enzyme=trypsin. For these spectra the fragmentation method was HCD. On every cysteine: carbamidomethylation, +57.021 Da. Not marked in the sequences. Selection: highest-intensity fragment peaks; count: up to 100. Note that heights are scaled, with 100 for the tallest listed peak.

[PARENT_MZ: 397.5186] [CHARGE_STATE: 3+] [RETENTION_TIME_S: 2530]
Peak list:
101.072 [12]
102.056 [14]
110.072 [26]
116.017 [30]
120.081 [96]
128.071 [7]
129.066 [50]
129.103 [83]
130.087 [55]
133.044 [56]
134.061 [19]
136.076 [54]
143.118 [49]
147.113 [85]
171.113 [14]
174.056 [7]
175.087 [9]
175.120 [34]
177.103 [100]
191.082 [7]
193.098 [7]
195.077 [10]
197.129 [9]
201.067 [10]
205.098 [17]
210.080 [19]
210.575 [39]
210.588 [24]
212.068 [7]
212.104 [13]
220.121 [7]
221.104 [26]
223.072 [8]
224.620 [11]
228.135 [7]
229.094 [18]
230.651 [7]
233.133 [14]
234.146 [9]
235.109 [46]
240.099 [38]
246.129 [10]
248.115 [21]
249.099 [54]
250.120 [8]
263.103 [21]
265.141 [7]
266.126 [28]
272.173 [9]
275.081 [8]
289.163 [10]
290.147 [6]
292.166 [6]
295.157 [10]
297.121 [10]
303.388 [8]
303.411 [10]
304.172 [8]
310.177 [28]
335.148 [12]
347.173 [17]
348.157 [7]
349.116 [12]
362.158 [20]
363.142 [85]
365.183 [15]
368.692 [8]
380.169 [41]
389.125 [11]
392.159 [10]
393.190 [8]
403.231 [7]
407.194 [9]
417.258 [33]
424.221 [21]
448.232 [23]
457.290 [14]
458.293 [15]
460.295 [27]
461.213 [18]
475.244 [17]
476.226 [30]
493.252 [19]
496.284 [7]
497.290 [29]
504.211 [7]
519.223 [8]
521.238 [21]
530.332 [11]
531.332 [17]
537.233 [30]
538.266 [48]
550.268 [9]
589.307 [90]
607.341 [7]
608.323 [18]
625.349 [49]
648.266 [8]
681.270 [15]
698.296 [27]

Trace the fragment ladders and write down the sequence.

Precursor (3+) at m/z 397.5186: neutral mass 1189.534 Da.

Start at 19.018 (water plus a proton) and follow the y series from the C-terminus:
y1 147.113: +128.095 = K
y2 310.177: +163.064 = Y
y3 424.221: +114.044 = N
y4 538.266: +114.045 = N
y5 698.296: +160.030 = C(+57.02)
From: last y ion; to: whole peptide (MH+); difference: 492.25 = a gap, left open

Start at 1.007 (a proton) and follow the b series from the N-terminus:
b2 266.126: +265.119 = a gap consistent with H + Q
b3 380.169: +114.043 = N
b4 493.252: +113.083 = L/I

Sequence with mass gaps: <gap 265.119>NLCNNYK. L stands for leucine or isoleucine, which have the same mass.

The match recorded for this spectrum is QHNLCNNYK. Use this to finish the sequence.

QH accounts for the 265.119 gap (calc. 265.117).
The peptide's calculated mass is 1189.530 Da.

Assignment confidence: 0.99
Ion assignments:
101.072  a1
110.072  Imm-H
129.103  y1-H2O
130.087  y1-NH3
133.044  Imm-C(cam)
136.076  Imm-Y
147.113  y1
248.115  b2-H2O
249.099  b2-NH3
266.126  b2
292.166  y2-H2O
310.177  y2
362.158  b3-H2O
363.142  b3-NH3
380.169  b3
389.125  CNN internal
392.159  NNY internal
407.194  y3-NH3
424.221  y3
475.244  b4-H2O
476.226  b4-NH3
493.252  b4
521.238  y4-NH3
538.266  y4
681.270  y5-NH3
698.296  y5